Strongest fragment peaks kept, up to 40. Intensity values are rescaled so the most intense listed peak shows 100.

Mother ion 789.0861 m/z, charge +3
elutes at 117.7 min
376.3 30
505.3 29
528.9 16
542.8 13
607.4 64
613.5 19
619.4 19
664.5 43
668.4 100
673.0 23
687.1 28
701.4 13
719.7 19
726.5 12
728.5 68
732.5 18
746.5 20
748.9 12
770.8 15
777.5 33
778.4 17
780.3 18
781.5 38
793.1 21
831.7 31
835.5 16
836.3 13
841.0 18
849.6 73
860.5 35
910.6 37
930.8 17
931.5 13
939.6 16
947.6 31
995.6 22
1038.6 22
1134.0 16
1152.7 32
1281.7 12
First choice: (tmt)-IEFLQSHENQEIYQ(deam)K(tmt) (confidence 0.99)
Mods: a TMT 6/10/11-plex tag on the N-terminus, deamidation on Q14 and a TMT 6/10/11-plex tag on K15
Molecular formula: C101[13C]8H167N23[15N]2O33
Intensity explained: 66%
Labelled peaks: 376.3 [y1], 505.3 [y2], 542.8 [b7++], 607.4 [b8++], 619.4 [b3], 664.5 [b9++], 668.4 [y3], 728.5 [b10++], 732.5 [b4], 781.5 [y4], 793.1 [b11++], 849.6 [b12++], 860.5 [b5], 910.6 [y5], 930.8 [b13++], 947.6 [b6 or y13++], 995.6 [b14++], 1038.6 [y6], 1152.7 [y7], 1281.7 [y8]

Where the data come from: This one is from Homo sapiens. Sample details: run type: fraction series; strain: Jurkat; material: cells; health: T-cell acute lymphoblastic leukemia cell line; time: 4 hours; tmt channels: vehicle (DMSO) x3, ALV1 1 µM, ALV2 1 µM; fraction: 24. For digestion, trypsin was used. Fragmentation: CID; instrument: Orbitrap Fusion Lumos. The fragment scans are low resolution (about ±0.5 m/z).